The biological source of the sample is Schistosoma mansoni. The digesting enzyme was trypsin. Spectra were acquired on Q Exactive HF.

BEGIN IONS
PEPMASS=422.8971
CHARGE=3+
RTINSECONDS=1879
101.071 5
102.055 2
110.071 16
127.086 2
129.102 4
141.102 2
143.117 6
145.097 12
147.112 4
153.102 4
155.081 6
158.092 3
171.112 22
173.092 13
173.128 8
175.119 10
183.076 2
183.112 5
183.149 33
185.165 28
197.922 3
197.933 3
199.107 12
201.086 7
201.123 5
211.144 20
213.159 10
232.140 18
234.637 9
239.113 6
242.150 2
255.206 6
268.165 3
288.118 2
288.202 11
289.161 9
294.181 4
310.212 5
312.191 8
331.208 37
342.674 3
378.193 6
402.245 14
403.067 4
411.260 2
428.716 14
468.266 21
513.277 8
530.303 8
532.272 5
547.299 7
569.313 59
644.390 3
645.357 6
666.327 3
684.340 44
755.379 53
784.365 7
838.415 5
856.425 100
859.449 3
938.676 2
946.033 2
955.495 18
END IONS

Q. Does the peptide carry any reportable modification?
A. None to report.

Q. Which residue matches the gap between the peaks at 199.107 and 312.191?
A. Measured gap 113.084 versus residue mass 113.084: a match to leucine or isoleucine (L/I).

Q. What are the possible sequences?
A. TPLVTADTHVGR [high]

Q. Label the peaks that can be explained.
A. 856.425 (y8) | 569.313 (y5) | 755.379 (y7) | 684.340 (y6) | 331.208 (y3) | 183.149 (internal PL-CO) | 185.165 (internal LV-CO) | 171.112 (a2) | 468.266 (y4) | 211.144 (internal PL) | 232.140 (y2) | 955.495 (y9) | 110.071 (imm. H) | 428.716 (y8++) | 173.092 (internal TA) | 145.097 (internal TA-CO) | 199.107 (b2) | 213.159 (internal LV) | 175.119 (y1) | 234.637 (y4++) | 312.191 (b3) | 173.128 (internal VT-CO) | 155.081 (internal TA-H2O) | 378.193 (y7++) | 239.113 (internal TH) | 201.123 (internal VT) | 838.415 (y8-H2O) | 310.212 (internal PLV) | 183.112 (internal VT-H2O) | 294.181 (b3-H2O) | 666.327 (y6-H2O) | 158.092 (y1-NH3) | 342.674 (y6++) | 288.118 (internal TAD) | 411.260 (b4)

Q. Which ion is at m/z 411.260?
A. It is b4 at m/z 411.260: the first 4 residues (TPLV), charge 1+.

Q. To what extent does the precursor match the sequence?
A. -2.6 ppm, based on a calculated m/z of 422.8982.